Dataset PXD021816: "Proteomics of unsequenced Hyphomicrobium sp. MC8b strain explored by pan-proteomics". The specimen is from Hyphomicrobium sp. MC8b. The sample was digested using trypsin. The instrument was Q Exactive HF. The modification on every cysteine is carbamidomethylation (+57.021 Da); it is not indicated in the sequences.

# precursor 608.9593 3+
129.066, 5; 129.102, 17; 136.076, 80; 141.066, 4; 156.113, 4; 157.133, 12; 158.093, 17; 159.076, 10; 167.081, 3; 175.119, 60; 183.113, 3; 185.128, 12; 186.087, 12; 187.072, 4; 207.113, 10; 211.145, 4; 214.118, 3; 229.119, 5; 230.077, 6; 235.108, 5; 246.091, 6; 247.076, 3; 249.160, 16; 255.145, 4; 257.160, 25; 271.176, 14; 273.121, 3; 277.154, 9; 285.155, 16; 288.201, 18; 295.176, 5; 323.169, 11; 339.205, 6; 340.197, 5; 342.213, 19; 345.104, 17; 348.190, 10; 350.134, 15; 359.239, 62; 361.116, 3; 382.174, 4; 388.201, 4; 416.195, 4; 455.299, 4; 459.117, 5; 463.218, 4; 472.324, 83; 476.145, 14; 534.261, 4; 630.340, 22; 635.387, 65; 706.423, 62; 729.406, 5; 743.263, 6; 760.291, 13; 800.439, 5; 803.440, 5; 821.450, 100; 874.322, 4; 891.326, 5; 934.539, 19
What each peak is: 129.066 = b2+, 136.076 = Imm-Y, 157.133 = internal IA-CO, 158.093 = a3+, 159.076 = internal DA-CO, 175.119 = y1+, 185.128 = internal IA, 186.087 = b3+, 187.072 = internal DA, 207.113 = internal AY-CO, 214.118 = internal GGV, 229.119 = internal ID, 230.077 = internal ND, 235.108 = internal AY, 246.091 = internal MN, 247.076 = internal DM, 249.160 = internal YI-CO, 257.160 = a4+, 271.176 = y2-NH3+, 277.154 = internal YI, 285.155 = b4+, 288.201 = y2+, 342.213 = y3-NH3+, 345.104 = internal NDD, 348.190 = internal AYI, 350.134 = internal DAY, 359.239 = y3+, 361.116 = internal MND, 388.201 = a5+, 416.195 = b5+, 455.299 = y4-NH3+, 463.218 = internal IDAY, 472.324 = y4+, 476.145 = internal MNDD, 635.387 = y5+, 706.423 = y6+, 743.263 = b8-NH3+, 760.291 = b8+, 803.440 = y7-H2O+, 821.450 = y7+, 891.326 = b9+, 934.539 = y8+
Candidates, best first:
* AGGVMNDDMIDAYIALR	0.99
Error: +0.8 ppm
Matched intensity: 88%
Bond coverage: 13 of 16
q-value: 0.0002
Observed mass: 1823.856 Da
Order taken from the database: A1-G2, N6-D8